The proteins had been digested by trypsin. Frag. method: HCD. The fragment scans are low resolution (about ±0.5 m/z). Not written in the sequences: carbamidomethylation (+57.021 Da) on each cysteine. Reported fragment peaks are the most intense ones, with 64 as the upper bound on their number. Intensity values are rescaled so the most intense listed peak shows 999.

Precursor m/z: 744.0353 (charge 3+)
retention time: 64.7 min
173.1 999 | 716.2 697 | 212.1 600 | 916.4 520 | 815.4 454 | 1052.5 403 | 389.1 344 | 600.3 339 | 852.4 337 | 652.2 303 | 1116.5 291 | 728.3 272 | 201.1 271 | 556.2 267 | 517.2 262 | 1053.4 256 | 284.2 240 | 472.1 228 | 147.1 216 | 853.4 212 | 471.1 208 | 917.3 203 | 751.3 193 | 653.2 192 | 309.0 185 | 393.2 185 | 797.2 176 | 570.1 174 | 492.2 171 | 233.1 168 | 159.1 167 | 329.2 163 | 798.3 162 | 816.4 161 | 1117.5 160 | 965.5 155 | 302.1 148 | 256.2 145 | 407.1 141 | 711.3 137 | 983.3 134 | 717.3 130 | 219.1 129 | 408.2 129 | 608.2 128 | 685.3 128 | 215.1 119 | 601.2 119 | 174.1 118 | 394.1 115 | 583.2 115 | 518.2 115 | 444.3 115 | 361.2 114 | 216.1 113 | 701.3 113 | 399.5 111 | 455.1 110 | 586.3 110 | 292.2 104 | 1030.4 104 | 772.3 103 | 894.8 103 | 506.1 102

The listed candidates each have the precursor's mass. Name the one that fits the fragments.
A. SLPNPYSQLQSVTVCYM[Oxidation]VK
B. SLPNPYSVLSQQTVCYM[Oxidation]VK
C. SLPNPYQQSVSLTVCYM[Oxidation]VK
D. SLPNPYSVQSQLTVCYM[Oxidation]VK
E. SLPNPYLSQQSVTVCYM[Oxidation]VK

Option C.

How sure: very strong
Fragment matches: a(2) = 173.1; y(5) = 716.2; y(7) = 916.4; y(6) = 815.4; y(14)-H2O^2+ = 852.4; y(11)^2+ = 652.2; y(9) = 1116.5; b(2) = 201.1; y(4) = 556.2; y(1) = 147.1; y(7) M+1 = 917.3; y(3) = 393.2; b(5)-NH3 = 492.2; y(6) M+1 = 816.4; y(9) M+1 = 1117.5; y(5) M+1 = 717.3; y(10)^2+ = 608.2